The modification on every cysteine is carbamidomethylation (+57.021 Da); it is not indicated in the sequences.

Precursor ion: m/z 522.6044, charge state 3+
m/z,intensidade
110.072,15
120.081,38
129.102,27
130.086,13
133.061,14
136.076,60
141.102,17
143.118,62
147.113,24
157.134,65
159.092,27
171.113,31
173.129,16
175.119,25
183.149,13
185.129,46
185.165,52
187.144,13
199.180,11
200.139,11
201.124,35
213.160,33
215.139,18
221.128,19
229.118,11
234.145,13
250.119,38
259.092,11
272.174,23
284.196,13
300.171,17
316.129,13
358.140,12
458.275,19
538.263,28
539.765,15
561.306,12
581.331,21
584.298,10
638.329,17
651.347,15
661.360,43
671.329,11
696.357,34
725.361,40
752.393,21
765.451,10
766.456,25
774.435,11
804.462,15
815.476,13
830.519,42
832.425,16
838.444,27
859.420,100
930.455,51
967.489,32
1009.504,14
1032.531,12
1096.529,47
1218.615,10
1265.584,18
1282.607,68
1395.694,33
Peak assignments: y1 +R (175.119) | y5 (638.329) | y6 +S (725.361) | y7 +I (838.444) | y8 +E (967.489) | y9 +E (1096.529) | y10 +W (1282.607) | y11 +L (1395.694) | b2 +GL (171.113) | b3 +L (284.196) | y6-CH4SO (661.360) | y9-CH4SO (1032.531) | y9-H2O++ (539.765) | y10-CH4SO (1218.615) | y10-NH3 (1265.584) | a2 (143.118) | imm(W) (159.092)
Peptide matches:
1. GLLWEEISTSM[Oxidation]KR 99%
PTMs: oxidation on M11
Chemical formula: C68H112N18O22S
Calculated monoisotopic mass: 1564.7919 Da
Precursor error: -0.4 ppm
Share of listed intensity explained: 31%
Cleavages seen: 8 of 12
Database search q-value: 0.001
Order not fixed by the main ion series: G1-L2, T9-K12

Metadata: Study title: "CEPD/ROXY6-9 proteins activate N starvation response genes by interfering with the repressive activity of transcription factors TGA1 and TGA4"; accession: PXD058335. The sample derives from Arabidopsis thaliana. Roots labeled with 150 µM biotin for 1 h; streptavidin bead enrichment of biotinylated proteins, SDS-PAGE in-gel trypsin digest, C18 StageTip cleanup; nanoLC-MS/MS on Q Exactive HF, DDA top10 HCD. Experimental condition: strain: Col-0; material: root; treatment: biotin 150 µM, 1 h; extract: streptavidin pull-down of biotinylated proteins. The peptides come from proteins digested with trypsin. Instrument used: Q Exactive HF. Where isotope peaks gave a fragment's charge, it was converted to its singly charged m/z.